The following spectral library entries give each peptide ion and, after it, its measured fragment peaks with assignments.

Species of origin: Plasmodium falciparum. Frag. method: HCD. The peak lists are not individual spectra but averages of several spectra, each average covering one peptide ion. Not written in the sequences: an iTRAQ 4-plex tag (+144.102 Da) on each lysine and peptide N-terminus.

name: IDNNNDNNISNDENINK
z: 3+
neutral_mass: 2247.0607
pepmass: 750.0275
mz: [102.055,110.072,129.103,136.076,145.108,147.113,184.072,185.056,200.140,202.083,212.068,226.083,228.135,228.182,229.094,230.078,244.094,291.216,373.221,378.249,388.233,405.260,420.259,487.268,512.709,518.344,521.223,529.736,601.313,632.388,715.354,761.431,830.378,876.458,944.424,990.503,1041.438,1058.464,1060.504,1077.535]
abundance: [17,34,18,39,34,12,17,14,17,15,24,12,12,18,26,27,14,100,17,12,16,87,12,15,13,27,14,16,24,26,17,18,27,14,19,13,16,34,19,44]
ion: ["imm. E",null,null,null,"intact tag",null,"SN-H2O internal",null,"NI-CO internal","SN internal",null,"EN-H2O internal","NI internal",null,"NN internal","DN internal","EN internal","y1+","b2+",null,"y2-NH3+","y2+",null,"b3+",null,"y3+",null,null,"b4+","y4+","b5+","y5+","b6+","y6+","b7+","y7+","b8-NH3+","b8+","y8-NH3+","y8+"]
Probability: 0.99

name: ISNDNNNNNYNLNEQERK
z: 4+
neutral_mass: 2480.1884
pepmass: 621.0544
mz: [110.071,133.060,136.075,145.107,173.522,184.071,212.065,229.092,258.192,278.112,291.216,309.081,385.145,404.301,424.325,450.201,459.268,474.251,489.205,509.245,530.794,535.788,556.020,562.025,571.346,571.849,574.297,579.300,587.819,588.682,589.008,618.276,631.423,669.348,688.337,726.368,749.316,840.412,863.360,977.401]
abundance: [31,42,60,38,58,23,54,45,31,18,62,25,17,64,19,28,22,27,21,17,49,22,48,18,35,46,77,19,100,55,19,45,31,50,36,23,27,17,29,35]
ion: [null,null,"imm. Y","intact tag",null,null,null,null,"b1+",null,"y1+",null,null,null,null,null,"b3+","y6++",null,null,"y7++",null,null,null,null,null,"b4+","y8-NH3++","y8++",null,null,null,null,"y9++","b5+","y10++",null,"y12++",null,null]
Probability: 0.99